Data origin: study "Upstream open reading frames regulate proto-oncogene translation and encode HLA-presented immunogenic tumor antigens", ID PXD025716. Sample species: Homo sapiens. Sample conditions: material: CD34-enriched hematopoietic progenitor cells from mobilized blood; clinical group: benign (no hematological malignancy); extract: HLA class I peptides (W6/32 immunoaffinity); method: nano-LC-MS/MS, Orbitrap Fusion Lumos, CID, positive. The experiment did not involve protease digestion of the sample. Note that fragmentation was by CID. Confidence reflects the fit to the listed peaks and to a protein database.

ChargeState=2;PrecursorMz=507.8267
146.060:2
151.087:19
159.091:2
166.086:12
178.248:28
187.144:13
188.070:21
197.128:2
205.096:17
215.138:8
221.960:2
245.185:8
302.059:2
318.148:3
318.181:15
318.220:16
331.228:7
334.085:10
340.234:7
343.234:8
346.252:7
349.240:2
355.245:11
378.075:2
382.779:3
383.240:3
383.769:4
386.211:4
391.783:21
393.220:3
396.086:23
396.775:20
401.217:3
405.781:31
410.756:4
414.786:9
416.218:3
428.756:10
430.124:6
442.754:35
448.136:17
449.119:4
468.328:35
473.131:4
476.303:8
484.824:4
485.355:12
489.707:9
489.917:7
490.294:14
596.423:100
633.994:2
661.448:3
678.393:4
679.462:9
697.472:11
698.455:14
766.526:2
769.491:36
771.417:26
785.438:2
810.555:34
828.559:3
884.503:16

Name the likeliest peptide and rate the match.
RVVLKTLW 99%

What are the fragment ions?
159.091,immonium W
205.096,y1
318.181,y2
340.234,b6-H2O²⁺
343.234,internal-LKT
349.240,b6²⁺
355.245,b3
396.775,b7-H2O²⁺
401.217,y3-H2O
405.781,b7²⁺
468.328,b4
596.423,b5
679.462,b6-H2O
697.472,b6
810.555,b7
Another precursor seems to contribute: VM[+15.9949]APRTVLL, 2+, precursor 508.30. Ions: y2 245.185, b3 318.148, y6 698.455, y7 769.491, b7 771.417, b8 884.503